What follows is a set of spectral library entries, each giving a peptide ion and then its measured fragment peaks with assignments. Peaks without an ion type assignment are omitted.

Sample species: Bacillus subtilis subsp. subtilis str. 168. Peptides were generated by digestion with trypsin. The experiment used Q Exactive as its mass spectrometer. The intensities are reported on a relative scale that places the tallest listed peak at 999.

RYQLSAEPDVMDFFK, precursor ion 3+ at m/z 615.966
(998.474 960) "y8"
(902.399 139) "y7 iso1"
(901.404 134) "y7"
(848.417 999) "b7"
(820.428 422) "a7"
(786.382 529) "y6"
(719.379 877) "b6"
(691.384 448) "a6"
(687.318 335) "y5"
(648.342 405) "b5"
(630.332 263) "b5-H2O"
(561.309 122) "b4"
(556.276 249) "y4"
(533.320 129) "a4"
(448.229 562) "b3"
(441.248 358) "y3"
(430.226 126) "b3-H2O"
(315.673 346) "b5-H2O++"
(312.155 232) "int. PDV"
(294.182 367) "y2"
(213.087 618) "int. PD"
(185.091 179) "int. PD-CO"
(147.113 496) "y1"
(136.075 315) "Imm-Y"
(130.087 349) "y1-NH3"
(129.102 515) "y1-H2O"
(120.081 659) "Imm-F"
(104.054 118) "Imm-M"
(102.055 535) "Imm-E"
Chance of being right: 99%

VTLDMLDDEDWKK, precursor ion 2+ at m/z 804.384
(1508.693 249) "y12"
(1407.647 629) "y11"
(1294.561 930) "y10"
(1276.561 56) "y10-H2O"
(1179.535 494) "y9"
(1048.494 759) "y8"
(935.410 717) "y7"
(820.381 256) "y6"
(705.355 226) "y5"
(590.273 90) "y9++"
(576.312 79) "y4"
(560.273 66) "b5"
(542.261 44) "b5-H2O"
(475.128 49) "int. DDED"
(461.286 436) "y3"
(461.208 92) "int. TLDM"
(429.236 348) "b4"
(360.157 184) "int. LDM"
(330.166 504) "int. TLD"
(315.182 128) "int. WK"
(296.198 305) "b3-H2O"
(275.207 242) "y2"
(257.197 51) "y2-H2O"
(247.075 131) "int. DM"
(245.131 58) "int. ML"
(245.075 42) "int. DE"
(229.118 185) "int. LD"
(219.079 62) "int. DM-CO"
(217.137 75) "int. ML-CO"
(215.139 231) "int. TL"
(201.124 999) "b2"
(197.128 54) "int. TL-H2O"
(187.144 408) "int. TL-CO"
(183.113 425) "b2-H2O"
(173.129 788) "a2"
(159.091 113) "Imm-W"
(147.113 321) "y1"
(130.086 201) "y1-NH3"
(129.102 422) "y1-H2O"
(104.053 155) "Imm-M"
Chance of being right: 99%